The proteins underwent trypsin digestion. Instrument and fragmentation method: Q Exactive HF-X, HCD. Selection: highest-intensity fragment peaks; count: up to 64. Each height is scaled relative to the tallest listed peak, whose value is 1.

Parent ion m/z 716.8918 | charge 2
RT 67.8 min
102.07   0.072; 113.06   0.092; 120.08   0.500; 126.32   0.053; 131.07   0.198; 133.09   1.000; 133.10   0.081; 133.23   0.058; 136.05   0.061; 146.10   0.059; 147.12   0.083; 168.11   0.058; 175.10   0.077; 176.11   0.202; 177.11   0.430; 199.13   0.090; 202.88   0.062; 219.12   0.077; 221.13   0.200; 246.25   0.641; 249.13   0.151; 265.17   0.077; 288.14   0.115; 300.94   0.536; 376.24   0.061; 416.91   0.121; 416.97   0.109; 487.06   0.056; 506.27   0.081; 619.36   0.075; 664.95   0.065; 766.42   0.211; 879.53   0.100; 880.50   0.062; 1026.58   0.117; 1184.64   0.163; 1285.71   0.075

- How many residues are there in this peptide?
  Residue count: 12.

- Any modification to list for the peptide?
  Modifications to report: none.

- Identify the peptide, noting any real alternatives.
  FTGTFIFLDMIK
Assignment confidence: 0.99

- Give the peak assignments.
  120.08 F immonium; 766.42 y6; 221.13 a2; 1184.64 y10; 249.13 b2; 1026.58 y8; 288.14 b3-H2O; 147.12 y1; 506.27 y4; 619.36 y5; 1285.71 y11

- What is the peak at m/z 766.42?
  Ion: y6. m/z: 766.42. Corresponds to the last 6 residues (FLDMIK), charge 1+.